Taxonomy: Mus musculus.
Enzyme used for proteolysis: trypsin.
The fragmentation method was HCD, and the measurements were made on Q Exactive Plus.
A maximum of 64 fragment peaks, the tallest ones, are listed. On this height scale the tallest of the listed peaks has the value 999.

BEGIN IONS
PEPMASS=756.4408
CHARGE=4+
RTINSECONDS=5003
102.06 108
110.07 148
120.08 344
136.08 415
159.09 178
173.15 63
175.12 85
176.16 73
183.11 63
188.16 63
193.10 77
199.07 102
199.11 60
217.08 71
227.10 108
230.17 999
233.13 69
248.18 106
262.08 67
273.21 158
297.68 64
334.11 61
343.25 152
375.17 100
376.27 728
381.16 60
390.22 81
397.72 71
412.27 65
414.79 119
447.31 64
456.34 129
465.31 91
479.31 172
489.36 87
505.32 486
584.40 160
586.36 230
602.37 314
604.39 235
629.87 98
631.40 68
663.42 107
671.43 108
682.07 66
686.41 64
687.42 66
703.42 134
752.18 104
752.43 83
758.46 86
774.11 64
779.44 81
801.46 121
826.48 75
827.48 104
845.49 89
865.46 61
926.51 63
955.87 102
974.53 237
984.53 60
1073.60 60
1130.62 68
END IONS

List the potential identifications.
[TMT6plex]-K[TMT6plex]LQEVDSLWK[TMT6plex]EFETPEK[TMT6plex]
Assignment confidence: 90%

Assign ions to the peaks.
230.17 whole tag | 376.27 y1 | 505.32 y2 | 120.08 imm(F) | 602.37 y3 | 586.36 b6++ | 159.09 imm(W) | 479.31 b4++ | 703.42 y4 | 414.79 b3++ | 102.06 imm(E) | 752.18 precursor-NH3++++ | 629.87 b7++ | 752.43 precursor-NH3++++ isotope | 682.07 b11+++ | 686.41 b8++ | 774.11 b13+++ | 926.51 y11++

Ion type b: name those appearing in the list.
b3, b4, b6, b7, b8, b11 and b13.

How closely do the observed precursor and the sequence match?
Since the calculated m/z is 756.4372, the error works out to +4.7 ppm.

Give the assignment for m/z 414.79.
Ion b3++ is the peak at m/z 414.79: the first 3 residues (KLQ), charge 2+.